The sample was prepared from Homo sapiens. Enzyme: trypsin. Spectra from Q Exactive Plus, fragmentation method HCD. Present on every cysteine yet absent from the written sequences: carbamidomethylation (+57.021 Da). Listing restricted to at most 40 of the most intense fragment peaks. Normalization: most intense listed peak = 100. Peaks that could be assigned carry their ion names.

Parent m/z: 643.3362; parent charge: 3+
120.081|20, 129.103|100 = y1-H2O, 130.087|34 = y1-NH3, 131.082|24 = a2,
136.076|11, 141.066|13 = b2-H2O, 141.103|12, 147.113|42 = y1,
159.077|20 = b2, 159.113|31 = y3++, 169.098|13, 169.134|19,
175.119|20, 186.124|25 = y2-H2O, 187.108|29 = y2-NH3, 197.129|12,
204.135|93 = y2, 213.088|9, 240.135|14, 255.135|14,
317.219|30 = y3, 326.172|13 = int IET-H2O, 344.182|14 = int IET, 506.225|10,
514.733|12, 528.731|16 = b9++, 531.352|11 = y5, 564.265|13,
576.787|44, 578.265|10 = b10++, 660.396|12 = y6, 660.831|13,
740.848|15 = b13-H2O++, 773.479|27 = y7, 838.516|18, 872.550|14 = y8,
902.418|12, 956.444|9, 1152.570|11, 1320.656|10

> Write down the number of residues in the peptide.
17 residues.

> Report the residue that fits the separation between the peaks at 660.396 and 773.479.
With a residue mass of 113.084, leucine or isoleucine (L/I) matches the gap of 113.083.

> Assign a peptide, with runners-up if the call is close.
GTNDM[+15.9949]KQQHVIETLIGK
Match probability: 0.99